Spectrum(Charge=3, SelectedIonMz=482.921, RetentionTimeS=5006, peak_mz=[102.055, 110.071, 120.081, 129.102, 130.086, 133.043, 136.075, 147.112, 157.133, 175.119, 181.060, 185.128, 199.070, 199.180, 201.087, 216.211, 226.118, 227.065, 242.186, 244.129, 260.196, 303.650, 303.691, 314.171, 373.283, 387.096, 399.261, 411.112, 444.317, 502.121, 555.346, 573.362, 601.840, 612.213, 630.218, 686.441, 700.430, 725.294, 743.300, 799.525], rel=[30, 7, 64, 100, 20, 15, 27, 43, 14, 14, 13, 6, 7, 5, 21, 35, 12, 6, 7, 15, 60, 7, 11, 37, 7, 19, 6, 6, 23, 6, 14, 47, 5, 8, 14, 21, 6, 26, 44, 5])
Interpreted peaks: y1 +K (147.112) | y2 +L (260.196) | y3 +I (373.283) | y4 +A (444.317) | y5 +E (573.362) | y6 +I (686.441) | y7 +L (799.525) | y10++ +C[+57.0215]DK (601.840) | y1-H2O (129.102) | y1-NH3 (130.086) | y2-H2O (242.186) | y5-H2O (555.346) | b2-H2O (227.065) | b3-H2O (387.096) | b4-H2O (502.121) | b5-H2O (630.218) | b6-H2O (743.300) | a1 (102.055) | int. AI-CO (157.133) | int. AI (185.128) | int. EA (201.087) | int. DK (244.129) | int. IEA (314.171) | C(cam) immonium (133.043)
Best match: EDC[+57.0215]DKLIEAILK
Match confidence: very high, 99%
Molecular formula: C62H107N15O22S
Share of listed intensity explained: 70%
Protein: Cysteine desulfurase (IGS65_006575, A0AAX1K0X7)
Precursor neutral mass: 1445.741 Da
Stretches of unproven order: E1-D2, C3-K5

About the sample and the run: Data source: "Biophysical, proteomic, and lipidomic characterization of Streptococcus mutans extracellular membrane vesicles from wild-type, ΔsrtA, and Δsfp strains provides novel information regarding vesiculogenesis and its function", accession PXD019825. Biological source: Streptococcus mutans serotype C. Sample details: material: cytoplasmic membrane; medium: Terleckyj defined medium; genotype: wild type. Peptides were produced with trypsin as the protease. Instrument of acquisition: Q Exactive HF.